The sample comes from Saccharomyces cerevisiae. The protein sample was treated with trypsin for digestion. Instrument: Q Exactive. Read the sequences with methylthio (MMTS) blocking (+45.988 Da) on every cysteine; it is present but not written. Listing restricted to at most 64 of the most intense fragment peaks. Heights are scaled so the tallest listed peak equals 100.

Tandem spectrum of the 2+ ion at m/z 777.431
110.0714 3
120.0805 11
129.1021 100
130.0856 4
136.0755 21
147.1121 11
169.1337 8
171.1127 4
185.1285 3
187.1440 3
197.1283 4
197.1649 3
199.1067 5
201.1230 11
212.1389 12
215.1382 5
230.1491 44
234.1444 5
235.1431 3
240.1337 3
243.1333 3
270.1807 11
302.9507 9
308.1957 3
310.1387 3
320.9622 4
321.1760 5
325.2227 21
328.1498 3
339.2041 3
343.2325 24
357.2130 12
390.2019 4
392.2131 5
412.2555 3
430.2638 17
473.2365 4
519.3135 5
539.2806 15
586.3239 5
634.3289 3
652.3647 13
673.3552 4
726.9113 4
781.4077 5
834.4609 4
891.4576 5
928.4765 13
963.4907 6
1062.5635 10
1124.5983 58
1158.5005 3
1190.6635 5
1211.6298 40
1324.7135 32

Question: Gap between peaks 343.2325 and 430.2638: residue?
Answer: Gap 87.0313: serine (S), residue mass 87.0320.

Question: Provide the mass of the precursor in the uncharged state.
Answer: Neutral mass = 2 × (m/z − 1.00728) = 1552.847 Da.

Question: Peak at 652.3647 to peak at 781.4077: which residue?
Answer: A residue mass of 129.0426, that of glutamate (E), matches the observed gap of 129.0430.

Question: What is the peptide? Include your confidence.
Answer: TKLSPVFELFASSK
P(correct): 99%

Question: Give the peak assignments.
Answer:
mz,ion
120.0805,immonium F
129.1021,y1-H2O
130.0856,y1-NH3
147.1121,y1
169.1337,internal-PV-CO
197.1283,internal-PV
201.1230,internal-LS
212.1389,b2-H2O
215.1382,internal-EL-CO
230.1491,b2
234.1444,y2
243.1333,internal-EL
321.1760,y3
325.2227,b3-H2O
343.2325,b3
390.2019,internal-FEL
392.2131,y4
412.2555,b4-H2O
430.2638,b4
473.2365,internal-PVFE
539.2806,y5
586.3239,internal-PVFEL
652.3647,y6
726.9113,y13 2+
781.4077,y7
928.4765,y8
1124.5983,y10
1211.6298,y11
1324.7135,y12
Looks chimeric with: LDPTEIEEDVKVESLDASTLK/3 at m/z 777.73, with y5 519.3135, y8 834.4609, y9 963.4907, y10 1062.5635, y11 1190.6635